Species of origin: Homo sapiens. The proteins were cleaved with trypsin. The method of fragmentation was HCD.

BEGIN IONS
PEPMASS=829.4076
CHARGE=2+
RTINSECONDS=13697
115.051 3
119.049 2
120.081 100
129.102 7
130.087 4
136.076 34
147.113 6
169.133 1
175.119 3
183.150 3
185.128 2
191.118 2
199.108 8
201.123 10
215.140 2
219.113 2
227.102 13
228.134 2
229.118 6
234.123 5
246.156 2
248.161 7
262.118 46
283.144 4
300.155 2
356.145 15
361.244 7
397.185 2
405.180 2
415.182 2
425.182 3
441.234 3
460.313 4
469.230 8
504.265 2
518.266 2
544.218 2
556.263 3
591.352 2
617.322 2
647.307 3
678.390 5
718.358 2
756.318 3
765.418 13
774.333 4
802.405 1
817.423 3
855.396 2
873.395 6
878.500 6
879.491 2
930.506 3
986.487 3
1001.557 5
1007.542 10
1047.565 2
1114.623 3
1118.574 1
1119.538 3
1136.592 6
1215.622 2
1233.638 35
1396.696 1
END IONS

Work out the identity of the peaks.
147.113 y1, 248.161 y2, 361.244 y3, 460.313 y4, 591.352 y5, 678.390 y6, 765.418 y7, 878.500 y8, 1007.542 y9, 1136.592 y10, 1233.638 y11, 617.322 y11^2, 1396.696 y12, 115.051 b1, 262.118 b2, 425.182 b3, 129.102 y1-H2O, 130.087 y1-NH3, 1118.574 y10-H2O, 1215.622 y11-H2O, 234.123 a2, 397.185 a3, 199.108 int(PE-CO), 201.123 int(IS), 215.140 int(LT), 227.102 int(PE), 356.145 int(PEE), 405.180 int(SSMV), 469.230 int(PEEI), 556.263 int(PEEIS), 120.081 Imm-F, 136.076 Imm-Y

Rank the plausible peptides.
[Carbamyl]-AFYPEEISSMVLTK (0.90)

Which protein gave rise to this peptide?
Heat shock 70 kDa protein 1-like (HSPA1L, P34931), residues 115 to 128; number of other genes with the same peptide: 2.

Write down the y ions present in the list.
y1, y2, y3, y4, y5, y6, y7, y8, y9, y10, y11 and y12.

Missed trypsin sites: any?
Zero.